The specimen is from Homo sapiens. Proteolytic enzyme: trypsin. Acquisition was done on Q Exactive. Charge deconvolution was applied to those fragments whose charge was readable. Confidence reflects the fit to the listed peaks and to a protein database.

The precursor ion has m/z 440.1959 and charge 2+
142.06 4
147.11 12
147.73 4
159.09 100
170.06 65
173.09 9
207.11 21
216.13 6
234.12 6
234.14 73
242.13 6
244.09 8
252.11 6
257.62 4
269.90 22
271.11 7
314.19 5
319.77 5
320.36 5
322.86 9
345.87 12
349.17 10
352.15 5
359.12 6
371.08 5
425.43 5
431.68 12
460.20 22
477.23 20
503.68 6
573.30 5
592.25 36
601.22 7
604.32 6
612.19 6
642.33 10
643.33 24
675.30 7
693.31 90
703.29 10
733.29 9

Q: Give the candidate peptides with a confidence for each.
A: WTDQDSK
Probability: 99%

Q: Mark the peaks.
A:
147.11,y1
159.09,imm(W)
216.13,y2-H2O
234.14,y2
244.09,internal-DQ
349.17,y3
359.12,internal-DQD
431.68,parent-NH3^2
460.20,y4-NH3
477.23,y4
592.25,y5
675.30,y6-H2O
693.31,y6

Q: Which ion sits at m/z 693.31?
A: m/z 693.31 is due to y6, that is, the last 6 residues (TDQDSK), charge 1+.

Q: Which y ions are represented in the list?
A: y1, y2, y3, y4, y5 and y6.

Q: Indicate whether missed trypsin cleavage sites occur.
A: No, none.